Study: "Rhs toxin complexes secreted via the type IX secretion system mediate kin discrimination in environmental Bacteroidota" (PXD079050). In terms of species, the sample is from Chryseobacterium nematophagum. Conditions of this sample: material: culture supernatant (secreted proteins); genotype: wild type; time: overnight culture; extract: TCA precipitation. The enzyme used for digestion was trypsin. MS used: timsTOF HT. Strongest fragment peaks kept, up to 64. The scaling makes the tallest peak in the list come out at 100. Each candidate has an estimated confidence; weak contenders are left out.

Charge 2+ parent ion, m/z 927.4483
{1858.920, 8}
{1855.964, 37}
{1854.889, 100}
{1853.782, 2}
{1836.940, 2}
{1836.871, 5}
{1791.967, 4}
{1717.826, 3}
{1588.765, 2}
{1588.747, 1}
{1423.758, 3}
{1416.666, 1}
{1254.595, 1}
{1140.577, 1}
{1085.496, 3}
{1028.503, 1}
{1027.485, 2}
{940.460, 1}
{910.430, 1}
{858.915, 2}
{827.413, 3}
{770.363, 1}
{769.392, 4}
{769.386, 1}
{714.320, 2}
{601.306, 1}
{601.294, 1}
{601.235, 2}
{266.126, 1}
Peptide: HQGYNILSGNPAYQYK via the M+1 peak, low, 60%; alternatively HEGYNILSGNPAYKYK, very low, 30%
More than one sequence is compatible with the scan.
Peak identities (first sequence):
| m/z | ion |
|---|---|
| 266.13 | b(2) |
| 601.29 | y(4) |
| 769.39 | y(6) |
| 940.46 | y(8) |
| 1027.49 | y(9) |
| 1140.58 | y(10) |